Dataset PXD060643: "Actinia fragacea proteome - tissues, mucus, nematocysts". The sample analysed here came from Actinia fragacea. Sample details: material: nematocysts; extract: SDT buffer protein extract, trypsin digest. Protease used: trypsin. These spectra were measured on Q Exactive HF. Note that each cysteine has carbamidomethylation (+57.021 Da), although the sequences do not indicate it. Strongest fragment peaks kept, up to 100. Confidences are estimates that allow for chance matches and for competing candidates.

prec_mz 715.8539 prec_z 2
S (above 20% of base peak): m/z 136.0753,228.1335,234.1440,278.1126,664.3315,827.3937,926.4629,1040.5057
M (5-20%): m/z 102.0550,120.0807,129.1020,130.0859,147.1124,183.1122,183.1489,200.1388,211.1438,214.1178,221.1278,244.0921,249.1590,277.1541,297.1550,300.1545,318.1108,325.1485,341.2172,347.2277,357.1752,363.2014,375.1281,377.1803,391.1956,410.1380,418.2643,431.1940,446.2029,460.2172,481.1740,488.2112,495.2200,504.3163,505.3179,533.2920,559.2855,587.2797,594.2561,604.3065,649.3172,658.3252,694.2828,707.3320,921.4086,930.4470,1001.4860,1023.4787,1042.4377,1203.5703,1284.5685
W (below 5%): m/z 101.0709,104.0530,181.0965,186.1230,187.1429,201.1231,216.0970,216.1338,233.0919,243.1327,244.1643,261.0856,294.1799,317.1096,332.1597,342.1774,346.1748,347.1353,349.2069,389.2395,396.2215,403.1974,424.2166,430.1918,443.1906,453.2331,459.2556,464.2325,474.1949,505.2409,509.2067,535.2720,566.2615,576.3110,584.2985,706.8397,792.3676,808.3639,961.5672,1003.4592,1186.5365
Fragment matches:
mz,ion
104.0530,imm M
129.1020,y1-H2O
130.0859,y1-NH3
136.0753,imm Y
147.1124,y1
183.1122,int IS-H2O
186.1230,int NV-CO
200.1388,a3
201.1231,int IS
214.1178,int NV
216.1338,y2-H2O
228.1335,b3
234.1440,y2
249.1590,int LY-CO
277.1541,int LY
278.1126,int YN
300.1545,int DAI
318.1108,int MDA
347.2277,y3
363.2014,a4
377.1803,int YNV
391.1956,b4
410.1380,int YMD
418.2643,y4
431.1940,int MDAI
481.1740,int YMDA
488.2112,b5-NH3
505.2409,b5
509.2067,int VYMD
533.2920,y5
576.3110,a6
587.2797,b6-NH3
604.3065,b6
664.3315,y6
706.8397,p-H2O^2
707.3320,p-NH3^2
827.3937,y7
926.4629,y8
1023.4787,y9-NH3
1040.5057,y9
1186.5365,y10-NH3
1203.5703,y10
Best candidate: GGLYNVYMDAISK (99%)
Modifications: none | Monoisotopic mass: 1429.6912 Da | Bonds covered: 10 of 12 | Source protein: Dolichyl-diphosphooligosaccharide--protein glycosyltransferase subunit 1 (LOC116290634, A0A6P8HEY9) | Location: 486-498 | Measured neutral mass: 1429.693 Da | Order not shown by the fragments: G1-L3
Probable co-eluting peptide: TPMEFFAGNEVEADAADTTK/3 at m/z 715.32, with y3 349.2069, y4 464.2325, y5 535.2720, y8 792.3676, y9 921.4086